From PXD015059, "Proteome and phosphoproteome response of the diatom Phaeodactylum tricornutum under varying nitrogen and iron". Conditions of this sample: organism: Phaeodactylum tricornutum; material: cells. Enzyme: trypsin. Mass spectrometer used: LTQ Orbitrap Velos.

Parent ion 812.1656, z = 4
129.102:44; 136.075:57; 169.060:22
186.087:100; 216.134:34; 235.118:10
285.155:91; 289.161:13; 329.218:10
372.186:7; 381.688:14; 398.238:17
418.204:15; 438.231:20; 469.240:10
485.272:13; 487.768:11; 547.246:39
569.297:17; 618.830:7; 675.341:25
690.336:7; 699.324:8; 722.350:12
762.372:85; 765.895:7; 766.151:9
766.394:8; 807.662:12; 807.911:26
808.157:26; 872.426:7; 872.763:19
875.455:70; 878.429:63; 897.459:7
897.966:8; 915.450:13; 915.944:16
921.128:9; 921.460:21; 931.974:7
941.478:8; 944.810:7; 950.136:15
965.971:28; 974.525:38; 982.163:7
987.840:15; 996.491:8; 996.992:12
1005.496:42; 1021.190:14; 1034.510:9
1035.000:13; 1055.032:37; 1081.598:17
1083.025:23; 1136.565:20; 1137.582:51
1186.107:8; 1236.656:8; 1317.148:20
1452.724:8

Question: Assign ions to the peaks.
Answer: 289.161 -> y3, 418.204 -> y4, 547.246 -> y5, 675.341 -> y6, 762.372 -> y7, 381.688 -> y7(2+), 875.455 -> y8, 438.231 -> y8(2+), 974.525 -> y9, 487.768 -> y9(2+), 1137.582 -> y10, 569.297 -> y10(2+), 1236.656 -> y11, 618.830 -> y11(2+), 1452.724 -> y13, 915.450 -> y16(2+), 965.971 -> y17(2+), 1034.510 -> y18(2+), 1083.025 -> y19(2+), 722.350 -> y19(3+), 1317.148 -> y24(2+), 878.429 -> y24(3+), 921.128 -> y25(3+), 950.136 -> y26(3+), 987.840 -> y27(3+), 765.895 -> y28(4+), 186.087 -> b2, 285.155 -> b3, 398.238 -> b4, 485.272 -> b5, 1081.598 -> b11, 897.459 -> b17(2+), 1005.496 -> b19(2+), 1055.032 -> b20(2+), 1136.565 -> b21(2+), 1186.107 -> b22(2+), 169.060 -> b2-NH3, 931.974 -> b18-H2O(2+), 996.491 -> b19-H2O(2+), 996.992 -> b19-NH3(2+), 807.662 -> p-H2O(4+), 807.911 -> p-NH3(4+), 216.134 -> int(SK), 235.118 -> int(PH), 329.218 -> int(LSK), 372.186 -> int(GSIN), 469.240 -> int(PGSIN), 136.075 -> Y immonium, 766.151 -> y28(4+)+i, 808.157 -> p-NH3(4+)+i, 897.966 -> b17(2+)+i, 915.944 -> y16(2+)+i, 921.460 -> y25(3+)+i

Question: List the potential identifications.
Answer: GQVLSKPGSINPHTTFESEVYVLSKEEGGR
Estimated confidence: 99%